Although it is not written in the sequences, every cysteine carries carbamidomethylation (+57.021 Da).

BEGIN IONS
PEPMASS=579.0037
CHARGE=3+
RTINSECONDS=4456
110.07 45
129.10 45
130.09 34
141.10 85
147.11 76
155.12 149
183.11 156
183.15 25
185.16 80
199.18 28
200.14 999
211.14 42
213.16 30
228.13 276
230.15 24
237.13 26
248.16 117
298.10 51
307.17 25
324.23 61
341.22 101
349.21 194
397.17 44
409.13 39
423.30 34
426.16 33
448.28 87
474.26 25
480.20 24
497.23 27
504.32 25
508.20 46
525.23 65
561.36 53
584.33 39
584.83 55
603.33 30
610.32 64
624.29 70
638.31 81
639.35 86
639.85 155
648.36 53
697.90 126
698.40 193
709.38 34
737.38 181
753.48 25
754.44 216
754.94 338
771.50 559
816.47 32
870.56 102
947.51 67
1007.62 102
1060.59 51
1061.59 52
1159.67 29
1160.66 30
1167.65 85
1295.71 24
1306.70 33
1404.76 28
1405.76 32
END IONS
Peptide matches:
#1 NILVQCHVPLLVTTK - confident
Mass error: +1.8 ppm
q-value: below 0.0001
Protein: 3-ketoacyl-CoA reductase, putative (TGME49_271888, S8F1P4)
Protein's organism: Toxoplasma gondii
Identified fragments: 110.07 imm. H, 129.10 y1-H2O, 130.09 y1-NH3, 147.11 y1, 183.15 internal PL-CO, 185.16 internal LV-CO, 200.14 a2, 211.14 internal PL, 213.16 internal LV, 228.13 b2, 230.15 y2-H2O, 237.13 internal HV, 248.16 y2, 298.10 internal CH, 324.23 internal PLL, 341.22 b3, 349.21 y3, 397.17 internal CHV, 423.30 internal VPLL, 426.16 internal QCH, 448.28 y4, 504.32 y9++, 525.23 internal VQCH, 561.36 y5, 584.33 y10++, 584.83 y10++ iso1, 639.85 y11-NH3++, 648.36 y11++, 697.90 y12++, 698.40 y12++ iso1, 753.48 y7-H2O, 754.44 y13++, 754.94 y13++ iso1, 771.50 y7, 870.56 y8, 1007.62 y9, 1167.65 y10, 1295.71 y11

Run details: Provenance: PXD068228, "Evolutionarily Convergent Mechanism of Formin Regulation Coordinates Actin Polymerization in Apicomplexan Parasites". The origin of the sample is Toxoplasma gondii ME49. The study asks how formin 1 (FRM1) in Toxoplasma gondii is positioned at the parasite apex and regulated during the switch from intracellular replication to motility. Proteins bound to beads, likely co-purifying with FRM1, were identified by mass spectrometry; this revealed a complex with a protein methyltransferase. Conditions of this sample: strain: ME49; extract: in-gel tryptic digest. Proteins were cut into peptides with trypsin. MS/MS acquired on Orbitrap Eclipse.